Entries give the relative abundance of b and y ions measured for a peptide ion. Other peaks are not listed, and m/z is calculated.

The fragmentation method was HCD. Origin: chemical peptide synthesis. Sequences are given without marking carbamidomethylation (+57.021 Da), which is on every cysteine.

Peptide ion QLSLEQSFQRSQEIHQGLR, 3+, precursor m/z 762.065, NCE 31
175.119 7 <y1>
242.150 13 <b2>
305.675 4 <y5++>
329.182 4 <b3>
345.224 3 <y3>
426.738 1 <y7++>
473.283 4 <y4>
610.342 7 <y5>
612.334 8 <y10++>
676.363 6 <y11++>
723.426 5 <y6>
749.897 13 <y12++>
793.413 31 <y13++>
852.469 4 <y7>
857.443 46 <y14++>
921.964 44 <y15++>
970.485 1 <b16++>
978.506 17 <y16++>
980.527 1 <y8>
1022.022 100 <y17++>
1067.559 3 <y9>
1078.564 8 <y18++>

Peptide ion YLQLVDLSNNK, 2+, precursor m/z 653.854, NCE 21
147.113 3 <y1>
261.156 7 <y2>
277.155 63 <b2>
375.199 19 <y3>
395.209 3 <y7++>
405.213 92 <b3>
462.231 38 <y4>
515.780 94 <y9++>
518.297 48 <b4>
572.322 15 <y10++>
575.315 22 <y5>
617.366 44 <b5>
690.342 100 <y6>
732.393 11 <b6>
789.410 89 <y7>
845.477 12 <b7>
902.494 87 <y8>
932.509 7 <b8>
1030.553 75 <y9>
1046.552 1 <b9>
1143.637 4 <y10>
1160.595 2 <b10>

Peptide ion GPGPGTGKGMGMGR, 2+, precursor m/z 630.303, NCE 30
155.081 16 <b2>
175.119 16 <y1>
212.103 7 <b3>
232.140 6 <y2>
309.156 6 <b4>
366.177 7 <b5>
420.202 5 <y4>
447.718 5 <y9++>
449.216 12 <b11++>
524.246 5 <b7>
524.755 100 <y11++>
551.243 6 <y5>
553.266 57 <y12++>
601.792 36 <y13++>
608.264 30 <y6>
652.341 6 <b8>
736.359 9 <y7>
793.381 41 <y8>
894.428 14 <y9>
951.450 15 <y10>
1048.503 18 <y11>
1105.524 46 <y12>

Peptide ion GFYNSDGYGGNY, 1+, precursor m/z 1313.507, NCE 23
368.160 4 <b3>
410.167 8 <y4>
482.203 6 <b4>
569.235 9 <b5>
573.230 24 <y5>
630.252 62 <y6>
684.262 15 <b6>
741.284 17 <b7>
745.279 61 <y7>
832.311 77 <y8>
904.347 100 <b8>
946.354 69 <y9>
961.369 42 <b9>
1018.390 31 <b10>
1109.417 44 <y10>
1132.433 71 <b11>

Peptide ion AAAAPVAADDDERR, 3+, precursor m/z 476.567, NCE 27
143.081 18 <b2>
175.119 2 <y1>
214.119 24 <b3>
230.635 2 <y3++>
285.156 5 <b4>
331.220 3 <y2>
345.662 2 <y5++>
438.694 1 <y7++>
460.263 2 <y3>
474.212 8 <y8++>
523.747 6 <y9++>
572.273 100 <y10++>
575.290 2 <y4>
607.792 22 <y11++>
643.310 66 <y12++>
678.829 8 <y13++>
690.317 2 <y5>